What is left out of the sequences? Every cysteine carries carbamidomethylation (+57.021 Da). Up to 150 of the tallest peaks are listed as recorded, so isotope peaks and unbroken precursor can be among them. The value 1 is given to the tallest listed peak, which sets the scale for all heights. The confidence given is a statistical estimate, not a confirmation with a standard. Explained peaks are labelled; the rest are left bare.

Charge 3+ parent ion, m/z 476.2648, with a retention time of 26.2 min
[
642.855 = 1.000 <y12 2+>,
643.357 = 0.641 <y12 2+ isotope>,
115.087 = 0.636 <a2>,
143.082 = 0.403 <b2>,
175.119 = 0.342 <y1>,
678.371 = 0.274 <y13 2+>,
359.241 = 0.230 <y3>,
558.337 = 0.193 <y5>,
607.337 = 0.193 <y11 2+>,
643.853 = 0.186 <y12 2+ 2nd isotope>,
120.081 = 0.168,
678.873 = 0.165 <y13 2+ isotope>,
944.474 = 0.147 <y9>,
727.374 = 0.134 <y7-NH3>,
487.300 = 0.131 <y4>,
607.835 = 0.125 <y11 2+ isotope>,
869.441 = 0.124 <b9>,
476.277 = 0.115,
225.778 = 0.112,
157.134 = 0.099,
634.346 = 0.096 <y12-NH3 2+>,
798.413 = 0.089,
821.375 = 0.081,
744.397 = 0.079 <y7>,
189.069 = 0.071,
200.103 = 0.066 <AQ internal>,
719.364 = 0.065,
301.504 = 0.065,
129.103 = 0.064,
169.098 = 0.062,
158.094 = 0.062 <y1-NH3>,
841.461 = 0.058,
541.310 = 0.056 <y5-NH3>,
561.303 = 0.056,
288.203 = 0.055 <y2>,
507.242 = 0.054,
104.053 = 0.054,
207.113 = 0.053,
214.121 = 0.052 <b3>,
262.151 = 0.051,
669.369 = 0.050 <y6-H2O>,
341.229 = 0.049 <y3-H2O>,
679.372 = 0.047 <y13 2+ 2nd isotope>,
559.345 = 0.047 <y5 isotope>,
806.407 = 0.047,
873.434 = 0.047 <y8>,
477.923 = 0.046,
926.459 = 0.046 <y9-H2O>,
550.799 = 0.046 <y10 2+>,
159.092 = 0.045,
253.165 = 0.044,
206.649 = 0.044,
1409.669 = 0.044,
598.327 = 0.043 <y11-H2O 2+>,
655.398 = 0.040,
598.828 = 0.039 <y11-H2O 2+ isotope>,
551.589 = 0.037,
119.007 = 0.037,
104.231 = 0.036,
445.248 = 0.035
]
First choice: AAALRAEGEAQAIR, 0.99
Modified residues: none
Elemental formula: C59H103N21O20
Precursor mass error: +2.6 ppm
Cleavages seen: 12 of 13
Taxon: Streptomyces peucetius
Order not shown by the fragments: G8-E9

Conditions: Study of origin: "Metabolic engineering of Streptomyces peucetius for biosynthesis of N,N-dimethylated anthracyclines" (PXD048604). Organism of origin: Streptomyces peucetius subsp. caesius. The peptides come from proteins digested with trypsin. Run on Q Exactive HF, fragmented with HCD.